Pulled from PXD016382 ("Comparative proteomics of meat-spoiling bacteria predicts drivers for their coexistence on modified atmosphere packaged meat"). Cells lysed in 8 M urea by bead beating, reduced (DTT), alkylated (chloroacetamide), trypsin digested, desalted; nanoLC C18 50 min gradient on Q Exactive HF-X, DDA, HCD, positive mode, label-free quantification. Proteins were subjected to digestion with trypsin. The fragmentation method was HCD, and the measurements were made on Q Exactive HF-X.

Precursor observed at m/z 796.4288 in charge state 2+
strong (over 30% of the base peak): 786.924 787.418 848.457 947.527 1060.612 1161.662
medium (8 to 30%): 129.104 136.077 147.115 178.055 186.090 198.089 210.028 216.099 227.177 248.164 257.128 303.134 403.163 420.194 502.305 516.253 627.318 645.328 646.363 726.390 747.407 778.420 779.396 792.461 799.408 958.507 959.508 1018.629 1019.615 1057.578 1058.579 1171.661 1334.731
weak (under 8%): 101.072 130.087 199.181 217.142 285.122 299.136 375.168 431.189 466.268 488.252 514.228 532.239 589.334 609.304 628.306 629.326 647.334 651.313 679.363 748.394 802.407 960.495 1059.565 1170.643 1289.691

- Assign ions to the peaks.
  - imm. Q, 101.072
- y1-H2O, 129.104
- y1-NH3, 130.087
- y1, 147.115
- b3-H2O, 198.089
- b3, 216.099
- b4-H2O, 285.122
- b4, 303.134
- b5, 431.189
- y5, 502.305
- b6-H2O, 514.228
- b6, 532.239
- y6, 589.334
- b7-H2O, 627.318
- b7-NH3, 628.306
- y7-NH3, 629.326
- b7, 645.328
- y7, 646.363
- b8-H2O, 726.390
- y8, 747.407
- precursor-H2O++, 787.418
- y9, 848.457
- y10, 947.527
- y11, 1060.612
- y12, 1161.662

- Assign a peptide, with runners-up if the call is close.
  {"GSASQTLVTTGSGGQIK": "almost certain"}
Probably co-isolated: QGAYIVGVRPGDETK (2+, m/z 795.43): b2 186.090, y2 248.164, b3 257.128, b4 420.194, y9 958.507, y10 1057.578